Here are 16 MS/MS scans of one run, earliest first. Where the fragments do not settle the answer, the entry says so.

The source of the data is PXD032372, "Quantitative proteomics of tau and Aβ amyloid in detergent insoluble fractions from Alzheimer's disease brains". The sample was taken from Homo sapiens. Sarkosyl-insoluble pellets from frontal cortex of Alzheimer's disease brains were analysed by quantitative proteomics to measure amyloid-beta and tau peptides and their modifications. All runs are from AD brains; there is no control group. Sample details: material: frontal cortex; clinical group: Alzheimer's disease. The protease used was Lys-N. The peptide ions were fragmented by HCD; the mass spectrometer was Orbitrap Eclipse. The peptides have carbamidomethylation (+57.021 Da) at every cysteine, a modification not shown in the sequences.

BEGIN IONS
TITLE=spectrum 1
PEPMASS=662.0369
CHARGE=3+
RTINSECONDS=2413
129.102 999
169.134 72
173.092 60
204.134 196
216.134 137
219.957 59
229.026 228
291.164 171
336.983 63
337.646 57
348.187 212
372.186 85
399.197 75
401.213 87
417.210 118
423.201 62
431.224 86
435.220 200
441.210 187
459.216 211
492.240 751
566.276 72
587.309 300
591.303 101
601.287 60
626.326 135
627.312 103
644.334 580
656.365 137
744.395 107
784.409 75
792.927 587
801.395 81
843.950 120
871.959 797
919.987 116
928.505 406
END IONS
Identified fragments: 401.213 (y3 +ERP), 601.287 (y5 +AE), 744.395 (y12²⁺), 792.927 (y13²⁺ +P), 871.959 (y15²⁺ +GT), 928.505 (y16²⁺ +I), 784.409 (y13-NH3²⁺), 919.987 (y16-NH3²⁺), 656.365 (p-NH3³⁺)
Ranking:
#1 KIGTPVKVRFQEAEERP	0.90

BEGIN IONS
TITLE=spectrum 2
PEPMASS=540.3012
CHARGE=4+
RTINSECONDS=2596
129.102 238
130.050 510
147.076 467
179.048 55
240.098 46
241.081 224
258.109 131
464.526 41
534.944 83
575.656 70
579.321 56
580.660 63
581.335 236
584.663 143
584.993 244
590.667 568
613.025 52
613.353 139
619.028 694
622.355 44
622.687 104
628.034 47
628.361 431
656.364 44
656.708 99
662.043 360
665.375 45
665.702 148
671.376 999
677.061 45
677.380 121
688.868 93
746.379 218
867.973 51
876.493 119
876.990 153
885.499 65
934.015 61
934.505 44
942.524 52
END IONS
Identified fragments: 147.076 (y1 +Q), 885.499 (b16²⁺), 590.667 (b16³⁺), 628.361 (b17³⁺ +I), 671.376 (b18³⁺ +E), 130.050 (y1-NH3), 258.109 (y2-H2O), 876.493 (b16-H2O²⁺), 876.990 (b16-NH3²⁺)
Ranking:
#1 KNVVGARRSSWRVVSSIEQ	0.60

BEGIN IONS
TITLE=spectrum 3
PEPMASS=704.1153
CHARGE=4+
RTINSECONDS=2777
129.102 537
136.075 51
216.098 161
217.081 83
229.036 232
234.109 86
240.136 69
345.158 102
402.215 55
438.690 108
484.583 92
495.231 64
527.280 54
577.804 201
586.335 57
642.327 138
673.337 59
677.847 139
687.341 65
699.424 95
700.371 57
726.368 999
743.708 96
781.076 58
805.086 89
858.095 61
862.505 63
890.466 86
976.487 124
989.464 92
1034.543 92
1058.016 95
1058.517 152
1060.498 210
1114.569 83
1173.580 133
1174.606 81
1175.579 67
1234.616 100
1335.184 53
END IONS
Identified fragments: 577.804 (y12²⁺), 642.327 (y13²⁺ +E), 677.847 (y14²⁺ +A), 726.368 (y15²⁺ +P), 484.583 (y15³⁺), 527.280 (y16³⁺ +K), 890.466 (y18²⁺ +AE), 976.487 (y20²⁺ +GD), 1058.016 (y21²⁺ +Y), 1114.569 (y22²⁺ +L), 781.076 (y23³⁺ +L), 858.095 (y25³⁺ +CA), 402.215 (b3 +KLC), 586.335 (b5 +AL), 699.424 (b6 +L), 1034.543 (b9 +YGD), 1234.616 (b11 +AE), 673.337 (b12-NH3²⁺), 216.098 (SQ internal), 217.081 (ES internal), 345.158 (LCA internal), 136.075 (immonium Y), 1058.517 (y21²⁺ iso1)
Ranking:
#1 KLCALLYGDAEKPAESGGSQPPRAAAR	0.90

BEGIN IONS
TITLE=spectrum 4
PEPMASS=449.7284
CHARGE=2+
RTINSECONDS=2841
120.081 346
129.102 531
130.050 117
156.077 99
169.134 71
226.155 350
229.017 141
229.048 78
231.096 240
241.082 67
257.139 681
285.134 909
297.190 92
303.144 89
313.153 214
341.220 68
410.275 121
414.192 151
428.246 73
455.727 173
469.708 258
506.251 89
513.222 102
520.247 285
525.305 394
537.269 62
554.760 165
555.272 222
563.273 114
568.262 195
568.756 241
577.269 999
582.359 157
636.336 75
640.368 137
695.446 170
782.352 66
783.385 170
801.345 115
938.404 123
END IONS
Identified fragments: 231.096 (y2 +DP), 640.368 (y6), 130.050 (b1 +[+42.0106]-S), 555.272 (b5), 783.385 (b7 +ID), 525.305 (y5-H2O), 241.082 (b2-H2O), 537.269 (b5-H2O)
Ranking:
#1 [+42.0106]-SEPKAIDP	0.95
#2 ETPGLGLDP	0.05
The evidence is split between these peptides.

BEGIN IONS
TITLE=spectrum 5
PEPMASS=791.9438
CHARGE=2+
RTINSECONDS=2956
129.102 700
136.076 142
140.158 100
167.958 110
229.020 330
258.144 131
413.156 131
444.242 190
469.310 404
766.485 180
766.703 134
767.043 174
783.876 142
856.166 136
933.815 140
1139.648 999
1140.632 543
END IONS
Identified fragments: 469.310 (y4), 766.485 (y7 +PLS), 1139.648 (y10 +PEF), 258.144 (b2 +KE), 444.242 (b4 +SV), 129.102 (y1-H2O)
Ranking:
#1 KESVPEFPLSPPKK	0.90

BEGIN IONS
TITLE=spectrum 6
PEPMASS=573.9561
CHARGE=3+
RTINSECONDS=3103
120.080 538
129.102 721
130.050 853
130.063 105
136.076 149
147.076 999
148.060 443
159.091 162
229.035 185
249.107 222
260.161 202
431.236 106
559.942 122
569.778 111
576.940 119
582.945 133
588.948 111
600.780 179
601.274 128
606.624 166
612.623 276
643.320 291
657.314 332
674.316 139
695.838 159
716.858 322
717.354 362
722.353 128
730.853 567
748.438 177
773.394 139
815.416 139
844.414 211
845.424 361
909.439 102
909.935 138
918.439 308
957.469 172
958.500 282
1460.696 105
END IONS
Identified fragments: 147.076 (y1 +Q), 260.161 (y2 +I), 657.314 (b6), 600.780 (b10²⁺), 1460.696 (b12 +LF), 730.853 (b12²⁺), 130.050 (y1-NH3), 120.080 (immonium F)
Ranking:
#1 KDSPTQEREELFIQ	0.90

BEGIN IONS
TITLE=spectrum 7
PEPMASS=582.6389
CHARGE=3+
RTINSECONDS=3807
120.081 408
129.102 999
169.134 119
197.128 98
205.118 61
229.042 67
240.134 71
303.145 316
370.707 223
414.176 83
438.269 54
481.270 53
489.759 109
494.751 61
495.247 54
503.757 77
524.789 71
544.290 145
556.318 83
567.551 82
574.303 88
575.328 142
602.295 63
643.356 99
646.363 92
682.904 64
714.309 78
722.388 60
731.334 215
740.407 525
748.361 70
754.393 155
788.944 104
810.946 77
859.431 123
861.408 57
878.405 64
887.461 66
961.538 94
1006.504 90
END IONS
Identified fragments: 303.145 (y2 +HF), 544.290 (y4 +IQ), 643.356 (y5 +V), 740.407 (y6 +P), 370.707 (y6²⁺), 887.461 (y7 +F), 602.295 (b5), 731.334 (b6 +E), 859.431 (b7 +K), 1006.504 (b8 +F), 503.757 (b8²⁺), 722.388 (b12²⁺), 414.176 (y3-NH3), 714.309 (b6-NH3), 494.751 (b8-H2O²⁺), 495.247 (b8-NH3²⁺), 574.303 (a5), 169.134 (PV-CO internal), 197.128 (PV internal), 438.269 (PVIQ internal), 575.328 (PVIQH internal), 120.081 (immonium F)
Ranking:
#1 KAECLEKFPVIQHF	0.99

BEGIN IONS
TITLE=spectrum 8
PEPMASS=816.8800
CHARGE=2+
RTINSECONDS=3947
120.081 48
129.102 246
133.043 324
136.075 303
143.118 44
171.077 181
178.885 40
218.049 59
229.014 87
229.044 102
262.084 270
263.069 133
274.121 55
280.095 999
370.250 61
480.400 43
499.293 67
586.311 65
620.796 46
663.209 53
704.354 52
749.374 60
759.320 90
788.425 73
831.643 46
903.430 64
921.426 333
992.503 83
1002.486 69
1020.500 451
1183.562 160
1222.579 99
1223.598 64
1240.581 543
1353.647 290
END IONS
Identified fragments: 280.095 (y2 +CT), 370.250 (b3 +KIQ), 499.293 (b4 +E), 586.311 (b5 +S), 749.374 (b6 +Y), 921.426 (b8 +GD), 1020.500 (b9 +V), 1183.562 (b10 +Y), 1240.581 (b11 +G), 620.796 (b11²⁺), 1353.647 (b12 +I), 262.084 (y2-H2O), 903.430 (b8-H2O), 1002.486 (b9-H2O), 1222.579 (b11-H2O), 992.503 (a9), 274.121 (IC internal), 133.043 (immonium C(cam)), 136.075 (immonium Y)
Ranking:
#1 KIQESYGDVYGICT	0.99

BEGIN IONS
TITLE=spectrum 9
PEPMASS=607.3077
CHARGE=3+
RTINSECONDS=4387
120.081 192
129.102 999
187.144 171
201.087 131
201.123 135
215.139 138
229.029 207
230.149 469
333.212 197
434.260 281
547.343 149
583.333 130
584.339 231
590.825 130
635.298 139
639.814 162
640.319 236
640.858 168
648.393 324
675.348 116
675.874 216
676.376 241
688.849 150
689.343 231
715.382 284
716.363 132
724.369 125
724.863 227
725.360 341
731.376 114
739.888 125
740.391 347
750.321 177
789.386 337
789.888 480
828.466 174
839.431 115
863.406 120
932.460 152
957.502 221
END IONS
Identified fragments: 635.298 (y6), 750.321 (y7 +D), 863.406 (y8 +L), 675.348 (y12²⁺), 584.339 (b5), 715.382 (b6 +M), 828.466 (b7 +L), 957.502 (b8 +E)
Ranking:
#1 KLDNLMLELDGTENKS	0.90

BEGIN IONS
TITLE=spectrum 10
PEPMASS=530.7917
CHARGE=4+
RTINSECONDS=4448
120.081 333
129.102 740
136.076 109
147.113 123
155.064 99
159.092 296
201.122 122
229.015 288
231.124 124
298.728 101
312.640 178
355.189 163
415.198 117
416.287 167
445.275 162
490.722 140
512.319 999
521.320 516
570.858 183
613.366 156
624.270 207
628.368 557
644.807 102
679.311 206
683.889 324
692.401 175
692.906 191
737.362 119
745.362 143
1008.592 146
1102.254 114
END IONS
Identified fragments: 147.113 (y1 +K), 416.287 (y4 +IGV), 521.320 (y10²⁺), 570.858 (y11²⁺ +V), 628.368 (y12²⁺ +D), 692.401 (y13²⁺ +Q), 624.270 (b5), 312.640 (b5²⁺), 737.362 (b6 +L), 490.722 (b8²⁺ +QD), 129.102 (y1-H2O), 512.319 (y10-H2O²⁺), 683.889 (y13-NH3²⁺), 692.906 (y13²⁺ iso1)
Ranking:
#1 KHQDDLQDVIGRAVEIGVK	0.90

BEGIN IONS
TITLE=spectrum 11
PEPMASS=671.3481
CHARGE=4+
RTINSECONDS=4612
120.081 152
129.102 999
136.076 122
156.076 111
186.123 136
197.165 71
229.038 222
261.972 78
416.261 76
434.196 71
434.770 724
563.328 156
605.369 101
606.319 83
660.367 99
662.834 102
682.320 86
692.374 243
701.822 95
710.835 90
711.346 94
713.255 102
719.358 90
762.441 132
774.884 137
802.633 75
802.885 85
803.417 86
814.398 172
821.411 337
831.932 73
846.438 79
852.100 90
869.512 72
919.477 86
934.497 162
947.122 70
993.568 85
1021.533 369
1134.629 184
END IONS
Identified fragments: 416.261 (y4), 563.328 (y5 +F), 692.374 (y6 +E), 821.411 (y7 +E), 934.497 (y8 +L), 1021.533 (y9 +S), 1134.629 (y10 +L), 660.367 (y12²⁺ +GK), 831.932 (y15²⁺ +NND), 814.398 (y21³⁺), 852.100 (y22³⁺ +I), 919.477 (b7), 682.320 (b11²⁺), 710.835 (b12²⁺ +G), 774.884 (b13²⁺ +K), 803.417 (y7-H2O), 186.123 (b3-H2O²⁺), 701.822 (b12-H2O²⁺), 120.081 (immonium F)
Ranking:
#1 KIFRQMDTNNDGKLSLEEFIRGA	0.99

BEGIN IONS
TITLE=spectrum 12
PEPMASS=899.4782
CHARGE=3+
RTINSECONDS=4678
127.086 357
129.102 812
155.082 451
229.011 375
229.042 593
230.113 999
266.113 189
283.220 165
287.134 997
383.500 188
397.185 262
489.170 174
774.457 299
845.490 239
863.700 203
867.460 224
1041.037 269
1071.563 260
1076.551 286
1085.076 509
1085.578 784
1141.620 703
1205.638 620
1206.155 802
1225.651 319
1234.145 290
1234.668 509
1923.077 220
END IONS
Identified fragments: 230.113 (y3 +PGG), 287.134 (y4 +G), 774.457 (b7), 845.490 (b8 +A), 1085.076 (b19²⁺), 1141.620 (b20²⁺ +I), 1205.638 (b21²⁺ +Q), 1234.145 (b22²⁺ +G), 1041.037 (b18-NH3²⁺), 1076.551 (b19-NH3²⁺), 1225.651 (b22-NH3²⁺), 127.086 (GP-CO internal), 155.082 (GP internal), 1085.578 (b19²⁺ iso1)
Ranking:
#1 KIFDAAKAPIQWEERNVTAIQGPGG	0.90

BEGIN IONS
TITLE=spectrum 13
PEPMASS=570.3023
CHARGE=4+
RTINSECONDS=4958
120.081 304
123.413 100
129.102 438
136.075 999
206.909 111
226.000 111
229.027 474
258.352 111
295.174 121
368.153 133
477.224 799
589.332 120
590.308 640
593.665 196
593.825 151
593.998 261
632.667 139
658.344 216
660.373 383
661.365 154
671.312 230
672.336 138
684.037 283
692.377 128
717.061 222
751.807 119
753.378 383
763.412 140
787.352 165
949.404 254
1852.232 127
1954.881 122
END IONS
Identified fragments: 477.224 (y4), 590.308 (y5 +I), 753.378 (y6 +Y), 593.825 (b10²⁺), 658.344 (b11²⁺ +E), 763.412 (b13²⁺ +PL), 136.075 (immonium Y)
Ranking:
#1 KLTVSWLKDDEPLYIGNRM	0.90

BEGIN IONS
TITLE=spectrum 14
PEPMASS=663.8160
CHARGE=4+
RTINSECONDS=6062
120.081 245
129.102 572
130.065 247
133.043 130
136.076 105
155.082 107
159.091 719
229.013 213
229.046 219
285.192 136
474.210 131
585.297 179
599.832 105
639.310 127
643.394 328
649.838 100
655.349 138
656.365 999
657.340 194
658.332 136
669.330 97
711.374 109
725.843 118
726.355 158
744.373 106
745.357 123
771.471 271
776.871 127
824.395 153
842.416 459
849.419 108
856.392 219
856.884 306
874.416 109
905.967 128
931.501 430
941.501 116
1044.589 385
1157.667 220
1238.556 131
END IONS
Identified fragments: 474.210 (y4), 658.332 (y6 +AL), 725.843 (y12²⁺), 856.392 (y14²⁺ +CT), 585.297 (b5), 842.416 (b7 +AW), 941.501 (b8 +V), 639.310 (b6-NH3), 824.395 (b7-H2O), 120.081 (immonium F), 133.043 (immonium C(cam)), 159.091 (immonium W)
Ranking:
#1 KNINDAWVCTNDM[+15.9949]FRLALHNFG	0.90

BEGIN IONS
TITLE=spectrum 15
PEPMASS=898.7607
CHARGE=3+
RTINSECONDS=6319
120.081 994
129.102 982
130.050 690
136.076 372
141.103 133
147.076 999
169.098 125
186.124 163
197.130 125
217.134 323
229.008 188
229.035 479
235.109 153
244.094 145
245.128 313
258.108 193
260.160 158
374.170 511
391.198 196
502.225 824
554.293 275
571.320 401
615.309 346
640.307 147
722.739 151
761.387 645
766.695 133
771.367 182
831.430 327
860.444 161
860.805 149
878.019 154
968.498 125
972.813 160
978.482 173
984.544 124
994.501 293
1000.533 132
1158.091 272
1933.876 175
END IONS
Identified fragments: 147.076 (y1 +Q), 260.160 (y2 +I), 761.387 (y6), 860.444 (y7 +V), 571.320 (b5), 831.430 (b7 +PY), 994.501 (b8 +Y), 1933.876 (b16), 130.050 (y1-NH3), 554.293 (b5-NH3), 197.130 (VP internal), 217.134 (PF-CO internal), 235.109 (SF internal), 244.094 (NE internal), 245.128 (PF internal), 258.108 (EQ internal), 374.170 (PFE internal), 502.225 (PFEQ internal), 615.309 (PFEQI internal), 120.081 (immonium F), 136.076 (immonium Y)
Ranking:
#1 KNTLNPYYNESFSFEVPFEQIQ	0.90

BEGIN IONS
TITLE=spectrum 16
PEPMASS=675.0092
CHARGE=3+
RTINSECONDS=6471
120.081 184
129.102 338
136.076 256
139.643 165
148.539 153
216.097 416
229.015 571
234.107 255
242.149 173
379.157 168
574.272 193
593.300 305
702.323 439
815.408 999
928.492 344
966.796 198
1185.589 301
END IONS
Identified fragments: 234.107 (y2 +QS), 702.323 (b6), 815.408 (b7 +I), 928.492 (b8 +I), 1185.589 (b10 +QE), 593.300 (b10²⁺), 216.097 (y2-H2O), 242.149 (QI internal), 136.076 (immonium Y)
Ranking:
#1 KNMAEQIIQEIYSQIQS	0.90